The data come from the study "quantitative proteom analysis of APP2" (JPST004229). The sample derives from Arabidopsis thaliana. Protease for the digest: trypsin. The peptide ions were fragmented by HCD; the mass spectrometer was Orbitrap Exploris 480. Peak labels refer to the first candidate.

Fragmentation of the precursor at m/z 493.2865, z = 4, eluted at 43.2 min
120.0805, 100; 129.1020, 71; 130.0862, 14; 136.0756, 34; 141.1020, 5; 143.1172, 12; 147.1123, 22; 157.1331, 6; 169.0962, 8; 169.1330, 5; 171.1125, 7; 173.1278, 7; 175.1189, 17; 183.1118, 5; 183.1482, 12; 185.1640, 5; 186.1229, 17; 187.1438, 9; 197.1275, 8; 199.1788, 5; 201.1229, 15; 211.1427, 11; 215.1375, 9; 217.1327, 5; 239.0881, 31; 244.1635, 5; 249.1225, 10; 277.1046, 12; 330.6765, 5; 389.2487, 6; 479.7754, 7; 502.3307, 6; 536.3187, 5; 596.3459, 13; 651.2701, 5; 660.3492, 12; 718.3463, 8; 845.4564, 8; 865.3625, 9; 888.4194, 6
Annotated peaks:
  175.1189 y1 +R
  660.3492 y5
  330.6765 y5(2+)
  845.4564 y7 +GK
  479.7754 y8(2+) +L
  536.3187 y9(2+) +I
  596.3459 y5-CH4SO
  249.1225 a2
  120.0805 F immonium
Possible peptides:
  FEGKPLVQILGKPM[+15.9949]IQR: 90%
Theoretical neutral mass: 1969.1183 Da
Precursor mass error: -0.7 ppm
Share of listed intensity explained: 32%
Backbone bonds with an ion: 5 of 16
Order not fixed by the main ion series: F1-Q8, G11-K12, P13-Q16